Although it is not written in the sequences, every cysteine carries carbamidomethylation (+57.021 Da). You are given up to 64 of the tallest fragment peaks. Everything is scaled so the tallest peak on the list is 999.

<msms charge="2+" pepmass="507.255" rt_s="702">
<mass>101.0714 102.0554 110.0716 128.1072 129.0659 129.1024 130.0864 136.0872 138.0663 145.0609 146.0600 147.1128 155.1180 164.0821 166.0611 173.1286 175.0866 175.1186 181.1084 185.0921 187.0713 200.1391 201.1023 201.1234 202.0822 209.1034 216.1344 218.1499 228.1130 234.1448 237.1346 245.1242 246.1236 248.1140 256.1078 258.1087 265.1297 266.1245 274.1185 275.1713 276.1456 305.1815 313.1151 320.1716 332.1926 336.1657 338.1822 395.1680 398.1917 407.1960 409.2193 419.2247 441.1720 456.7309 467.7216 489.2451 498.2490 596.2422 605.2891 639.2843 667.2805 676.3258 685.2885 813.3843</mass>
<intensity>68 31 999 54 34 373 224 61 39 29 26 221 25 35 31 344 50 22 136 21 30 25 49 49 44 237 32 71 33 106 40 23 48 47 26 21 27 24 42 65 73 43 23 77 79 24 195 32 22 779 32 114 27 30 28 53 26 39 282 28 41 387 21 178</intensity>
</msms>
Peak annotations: y_1 +K (147.11) | y_2 +A (218.15) | y_3 +G (275.17) | y_4 +G (332.19) | y_5 +S (419.22) | y_7 +GE (605.29) | y_8 +A (676.33) | y_9 +H (813.38) | y_9^2+ (407.20) | y_10^2+ +V (456.73) | b_2 +TV (201.12) | b_3 +H (338.18) | b_4 +A (409.22) | y_1-H2O (129.10) | y_1-NH3 (130.09) | y_2-H2O (200.14) | y_6-NH3^2+ (266.12) | y_9-H2O^2+ (398.19) | b_3-H2O (320.17) | a_2 (173.13) | precursor-H2O^2+ (498.25) | AG-CO internal (101.07) | AG internal (129.07) | SG internal (145.06) | HA-CO internal (181.11) | GE internal (187.07) | SGG internal (202.08) | HA internal (209.10) | VH internal (237.13) | AGE internal (258.11) | HAGE internal (395.17) | immonium E (102.06) | immonium H (110.07)
Call: TVHAGESGGAK
Confidence in the match: high
Competing matches: nothing close
Mods: none
Calculated mass: 1012.4938 Da
Cleavages seen: 9 of 10
Observed mass: 1012.495 Da

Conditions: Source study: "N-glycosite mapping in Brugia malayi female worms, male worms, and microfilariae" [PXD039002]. The sample was taken from Brugia malayi. Recorded for this sample: material: microfilariae; time: microfilariae; treatment: PNGase F deglycosylation in 18O water; extract: total tryptic peptides (no enrichment). Proteolytic enzyme: trypsin. Acquisition: HCD on Q Exactive.